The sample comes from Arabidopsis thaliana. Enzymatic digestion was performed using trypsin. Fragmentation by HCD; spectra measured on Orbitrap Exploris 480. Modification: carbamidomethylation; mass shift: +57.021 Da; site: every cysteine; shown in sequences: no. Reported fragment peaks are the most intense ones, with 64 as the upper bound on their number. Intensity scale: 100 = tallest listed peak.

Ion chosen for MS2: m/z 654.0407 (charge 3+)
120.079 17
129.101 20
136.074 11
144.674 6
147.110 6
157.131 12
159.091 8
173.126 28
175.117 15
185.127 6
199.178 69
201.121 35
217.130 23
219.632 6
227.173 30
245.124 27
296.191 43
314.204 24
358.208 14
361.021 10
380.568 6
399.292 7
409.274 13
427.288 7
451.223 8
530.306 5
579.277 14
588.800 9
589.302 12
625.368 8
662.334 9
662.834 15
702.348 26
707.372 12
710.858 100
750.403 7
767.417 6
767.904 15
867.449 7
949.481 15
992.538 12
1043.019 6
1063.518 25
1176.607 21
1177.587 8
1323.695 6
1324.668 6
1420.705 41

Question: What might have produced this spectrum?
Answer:
1. ILSLLPFLNNQKQFER [very strong, 99%]

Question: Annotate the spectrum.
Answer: 120.079 imm(F), 173.126 int(LS-CO), 175.117 y1, 199.178 a2, 201.121 int(LS), 217.130 int(PF-CO), 227.173 b2, 245.124 int(PF), 296.191 b3-H2O, 314.204 b3, 358.208 int(LPF), 399.292 a4, 409.274 b4-H2O, 427.288 b4, 451.223 y3, 579.277 y4, 588.800 y9^2+, 589.302 y9^2+ iso1, 662.334 y10^2+, 662.834 y10^2+ iso1, 702.348 y11-NH3^2+, 707.372 y5, 710.858 y11^2+, 767.417 y12^2+, 867.449 y14^2+, 949.481 y7, 1063.518 y8, 1176.607 y9, 1323.695 y10, 1420.705 y11

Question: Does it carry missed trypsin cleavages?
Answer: 1, namely after K12.

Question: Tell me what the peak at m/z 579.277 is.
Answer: Peak at m/z 579.277, assigned y4: the last 4 residues (QFER), charge 1+.